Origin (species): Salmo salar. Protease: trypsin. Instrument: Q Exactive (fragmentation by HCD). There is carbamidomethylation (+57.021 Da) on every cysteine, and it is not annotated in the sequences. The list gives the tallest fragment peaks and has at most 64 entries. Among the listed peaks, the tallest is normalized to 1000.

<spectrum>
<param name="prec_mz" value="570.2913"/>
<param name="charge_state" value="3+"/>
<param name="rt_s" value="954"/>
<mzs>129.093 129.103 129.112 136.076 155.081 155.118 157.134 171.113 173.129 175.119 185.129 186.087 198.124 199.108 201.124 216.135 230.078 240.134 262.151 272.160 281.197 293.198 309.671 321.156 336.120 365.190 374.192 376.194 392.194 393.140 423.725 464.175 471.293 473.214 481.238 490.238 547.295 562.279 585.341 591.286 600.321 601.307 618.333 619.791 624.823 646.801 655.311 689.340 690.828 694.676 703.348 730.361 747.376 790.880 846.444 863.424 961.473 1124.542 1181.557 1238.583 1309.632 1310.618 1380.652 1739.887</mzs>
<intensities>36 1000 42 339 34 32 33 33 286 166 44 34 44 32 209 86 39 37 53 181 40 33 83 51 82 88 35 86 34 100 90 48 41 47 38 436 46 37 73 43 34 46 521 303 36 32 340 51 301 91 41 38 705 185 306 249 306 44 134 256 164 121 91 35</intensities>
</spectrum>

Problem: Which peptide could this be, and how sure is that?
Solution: KSLAAGGYDVEKNNSR
Confidence in the match: 99%

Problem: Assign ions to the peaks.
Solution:
129.112 → imm R
136.076 → imm Y
157.134 → LA-CO internal
173.129 → SL-CO internal
175.119 → y1
185.129 → LA internal
186.087 → AGG internal
198.124 → b2-H2O
199.108 → b2-NH3
201.124 → SL internal
216.135 → b2
262.151 → y2
272.160 → SLA internal
309.671 → y5++
336.120 → GYD internal
365.190 → y6-H2O++
374.192 → y6++
376.194 → y3
393.140 → GGYD internal
423.725 → y7++
471.293 → b5
473.214 → y4-NH3
481.238 → y8++
490.238 → y4
585.341 → b7
591.286 → y10++
600.321 → y5-H2O
601.307 → y5-NH3
618.333 → y5
619.791 → y11++
646.801 → y12-NH3++
655.311 → y12++
690.828 → y13++
747.376 → y6
790.880 → y15++
846.444 → y7
863.424 → b9
961.473 → y8
1124.542 → y9
1181.557 → y10
1238.583 → y11
1380.652 → y13

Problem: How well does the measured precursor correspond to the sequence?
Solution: The theoretical m/z is 570.2919, which gives an error of -1.1 ppm.

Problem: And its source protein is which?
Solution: Histone H1-like (LOC123725480, A0ABM3CL54), residues 100 to 115; number of other genes with the same peptide: 2.

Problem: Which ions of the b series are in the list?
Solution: b2, b5, b7 and b9.